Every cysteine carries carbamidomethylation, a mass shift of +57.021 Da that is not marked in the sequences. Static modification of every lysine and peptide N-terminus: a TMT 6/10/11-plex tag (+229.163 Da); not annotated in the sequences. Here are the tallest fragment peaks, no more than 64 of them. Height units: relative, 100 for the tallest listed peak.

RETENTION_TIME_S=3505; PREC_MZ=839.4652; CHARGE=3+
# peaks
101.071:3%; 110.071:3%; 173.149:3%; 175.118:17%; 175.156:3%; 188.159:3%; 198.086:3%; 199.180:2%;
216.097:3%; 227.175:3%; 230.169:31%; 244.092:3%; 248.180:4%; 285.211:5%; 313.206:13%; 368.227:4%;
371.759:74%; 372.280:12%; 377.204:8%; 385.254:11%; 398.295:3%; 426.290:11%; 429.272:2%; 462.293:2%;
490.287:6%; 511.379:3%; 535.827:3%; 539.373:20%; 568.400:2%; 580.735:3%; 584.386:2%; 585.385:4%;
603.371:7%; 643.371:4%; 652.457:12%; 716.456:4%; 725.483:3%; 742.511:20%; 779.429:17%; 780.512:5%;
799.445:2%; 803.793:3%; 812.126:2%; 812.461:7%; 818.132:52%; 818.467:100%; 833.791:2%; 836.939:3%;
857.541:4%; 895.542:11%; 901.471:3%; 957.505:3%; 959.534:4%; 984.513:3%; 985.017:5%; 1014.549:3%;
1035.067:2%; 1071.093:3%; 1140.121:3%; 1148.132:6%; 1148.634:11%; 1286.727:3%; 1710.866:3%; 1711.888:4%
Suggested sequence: M[Oxidation]ILIQDGSQNTNVDKPLR
Estimated confidence: almost certain
Also possible: none in contention
PTMs: oxidation on M1
Elemental formula: C102[13C]8H188N28[15N]2O34S
Share of listed intensity explained: 77%
Precursor neutral mass: 2515.374 Da
Residues the ladder does not order: G7-Q9, N10-T11, N12-V13, P16-L17
Matched peaks:
m/z 818.467: precursor-CH4SO+++ M+1
m/z 371.759: y(4)++
m/z 818.132: precursor-CH4SO+++
m/z 230.169: whole tag
m/z 742.511: y(4)
m/z 539.373: b(3)-CH4SO
m/z 779.429: y(12)++
m/z 175.118: y(1)
m/z 652.457: b(4)-CH4SO
m/z 426.290: b(2)-CH4SO
m/z 895.542: b(6)-CH4SO
m/z 385.254: y(3)
m/z 377.204: b(1)
m/z 603.371: b(3)
m/z 490.287: b(2)
m/z 780.512: b(5)-CH4SO
m/z 716.456: b(4)
m/z 857.541: y(5)
m/z 959.534: b(6)
m/z 368.227: y(3)-NH3
m/z 643.371: y(9)++
m/z 957.505: y(15)++
m/z 101.071: immonium Q
m/z 725.483: y(4)-NH3
m/z 836.939: y(13)++
m/z 535.827: y(7)++
m/z 833.791: precursor-NH3+++
m/z 462.293: a(2)
m/z 568.400: int. KPL
m/z 429.272: y(5)++

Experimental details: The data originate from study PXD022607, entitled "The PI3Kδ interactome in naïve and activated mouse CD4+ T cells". Sample from Mus musculus. Sample details: material: CD4+ T cell blasts; extract: streptavidin affinity purification; mixed: p110δ-AviTag vs control pull-down, unstimulated vs TCR-stimulated. Proteins were proteolysed with trypsin. Fragmentation was carried out by HCD, with Q Exactive Plus as the instrument.